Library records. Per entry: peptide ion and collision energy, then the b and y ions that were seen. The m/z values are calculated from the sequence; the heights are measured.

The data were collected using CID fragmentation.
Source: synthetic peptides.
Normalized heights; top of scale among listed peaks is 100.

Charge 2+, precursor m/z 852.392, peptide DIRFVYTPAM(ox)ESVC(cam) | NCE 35
809.317: 100 "y7"
895.467: 90 "b7"
910.365: 43 "y8"
794.420: 42 "b6"
763.371: 24 "b13 2+"
631.356: 22 "b5"
1073.428: 17 "y9"
1525.736: 15 "b13"
738.336: 12 "y12 2+"
1063.557: 7 "b9"
670.321: 6 "b11 2+"
713.837: 6 "b12 2+"
1426.667: 6 "b12"
385.219: 4 "b3"
641.227: 4 "y5"
1319.565: 4 "y11"
532.288: 3 "b4"
712.264: 3 "y6"
992.520: 3 "b8"
1210.593: 3 "b10"
1339.635: 3 "b11"
278.117: 2 "y2"
494.192: 2 "y4"
605.800: 2 "b10 2+"
1172.496: 2 "y10"

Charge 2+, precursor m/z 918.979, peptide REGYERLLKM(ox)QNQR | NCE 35
840.928: 100 "y13 2+"
776.407: 15 "y12 2+"
831.923: 12 "b13 2+"
635.278: 8 "b5"
791.379: 8 "b6"
767.893: 4 "b12 2+"
1202.679: 4 "y9"

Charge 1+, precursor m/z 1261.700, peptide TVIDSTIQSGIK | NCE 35
833.473: 100 "y8"
1061.584: 30 "y10"
948.500: 27 "y9"
532.309: 25 "y5"
645.393: 22 "y6"
746.441: 14 "y7"
404.250: 13 "y4"
1002.510: 8 "b10"
1115.594: 8 "b11"
617.314: 6 "b6"
730.398: 6 "b7"
945.489: 6 "b9"
429.234: 5 "b4"
858.457: 5 "b8"
516.266: 3 "b5"
1160.652: 1 "y11"

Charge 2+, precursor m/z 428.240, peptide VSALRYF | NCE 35
669.372: 100 "y5"
166.086: 36 "y1"
690.393: 36 "b6"
187.108: 33 "b2"
345.700: 31 "b6 2+"
756.404: 30 "y6"
598.335: 25 "y4"
485.251: 16 "y3"
371.229: 11 "b4"
329.150: 10 "y2"
378.706: 9 "y6 2+"
527.330: 9 "b5"
335.190: 7 "y5 2+"
258.145: 3 "b3"

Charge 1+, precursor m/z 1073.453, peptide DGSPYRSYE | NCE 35
958.427: 100 "y8"
926.400: 5 "b8"
676.305: 2 "b6"
814.373: 2 "y6"

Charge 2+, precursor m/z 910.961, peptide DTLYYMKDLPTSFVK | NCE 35
678.382: 100 "y6"
853.447: 93 "y14 2+"
791.466: 72 "y7"
1143.539: 69 "b9"
1165.629: 67 "y10"
1030.455: 57 "b8"
1328.692: 56 "y11"
746.381: 54 "y12 2+"
1034.588: 52 "y9"
787.333: 24 "b6"
802.923: 24 "y13 2+"
656.293: 19 "b5"
1674.808: 19 "b14"
664.850: 15 "y11 2+"
837.908: 15 "b14 2+"
1491.755: 15 "y12"
1575.740: 15 "b13"
393.250: 13 "y3"
493.229: 13 "b4"
480.282: 11 "y4"
788.374: 11 "b13 2+"
1428.672: 9 "b12"
330.166: 7 "b3"
581.329: 7 "y5"
583.318: 7 "y10 2+"
620.800: 7 "b10 2+"
517.798: 6 "y9 2+"
671.323: 6 "b11 2+"
1240.592: 6 "b10"
1341.640: 6 "b11"
915.428: 4 "b7"
453.750: 2 "y8 2+"
458.218: 2 "b7 2+"

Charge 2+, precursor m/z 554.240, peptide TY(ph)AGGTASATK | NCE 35
763.394: 100 "y9"
345.085: 64 "b2"
692.357: 39 "y8"
416.122: 19 "b3"
477.267: 10 "y5"
406.230: 6 "y4"
473.143: 5 "b4"
635.336: 5 "y7"
578.314: 4 "y6"
318.172: 3 "y7 2+"
319.198: 3 "y3"
530.165: 3 "b5"
248.160: 2 "y2"
1006.424: 2 "y10"
503.716: 1 "y10 2+"
631.212: 1 "b6"
789.281: 1 "b8"

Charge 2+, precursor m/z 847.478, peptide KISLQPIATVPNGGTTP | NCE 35
1051.651: 100 "b10"
643.305: 74 "y7"
780.498: 70 "b7"
789.946: 38 "b16 2+"
1124.595: 26 "y12"
952.583: 20 "b9"
742.373: 17 "y8"
570.361: 16 "b5"
914.458: 11 "y10"
739.422: 6 "b15 2+"
1477.837: 6 "b15"
1262.747: 4 "b12"
1252.653: 3 "y13"
442.302: 2 "b4"
667.414: 2 "b6"
851.535: 2 "b8"
1148.704: 2 "b11"
1319.768: 2 "b13"
1376.790: 2 "b14"
1452.769: 2 "y15"
432.209: 1 "y5"
546.252: 1 "y6"
660.388: 1 "b13 2+"